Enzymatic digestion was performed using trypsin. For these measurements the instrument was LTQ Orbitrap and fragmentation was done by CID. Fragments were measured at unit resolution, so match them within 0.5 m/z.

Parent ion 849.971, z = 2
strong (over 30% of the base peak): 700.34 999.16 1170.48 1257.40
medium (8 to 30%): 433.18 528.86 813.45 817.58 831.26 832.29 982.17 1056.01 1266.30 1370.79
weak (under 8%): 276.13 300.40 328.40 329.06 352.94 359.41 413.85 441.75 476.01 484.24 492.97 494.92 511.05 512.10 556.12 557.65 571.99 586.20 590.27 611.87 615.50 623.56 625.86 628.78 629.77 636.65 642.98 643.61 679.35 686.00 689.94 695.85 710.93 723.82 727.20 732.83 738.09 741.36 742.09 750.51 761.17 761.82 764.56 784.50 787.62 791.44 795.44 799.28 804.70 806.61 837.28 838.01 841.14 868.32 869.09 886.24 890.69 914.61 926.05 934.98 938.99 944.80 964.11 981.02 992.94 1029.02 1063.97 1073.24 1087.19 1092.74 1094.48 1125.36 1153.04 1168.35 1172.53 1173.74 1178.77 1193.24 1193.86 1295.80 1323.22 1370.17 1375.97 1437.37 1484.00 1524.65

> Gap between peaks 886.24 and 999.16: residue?
The separation is 112.92, consistent with leucine or isoleucine (L/I) at residue mass 113.08.

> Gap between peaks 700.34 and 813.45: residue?
The gap equals 113.11 and corresponds to leucine or isoleucine (L/I), which has a residue mass of 113.08.

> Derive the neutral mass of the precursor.
The expression (m/z − 1.00728) × 2 evaluates to 1697.927 Da.

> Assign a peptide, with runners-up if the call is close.
TNLISPM(ox)IIGPIGNSR [0.99]

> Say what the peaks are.
1257.40,y12
1170.48,y11
700.34,y7
999.16,b9
1266.30,b12
813.45,y8
433.18,y4
1370.79,y13
868.32,b8-H2O
886.24,b8
329.06,b3
511.05,b5-H2O
1524.65,b15

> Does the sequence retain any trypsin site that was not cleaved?
None.

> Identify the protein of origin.
D-aspartate ligase (C8U37_101106, A0A2T5IR18), residues 36 to 51.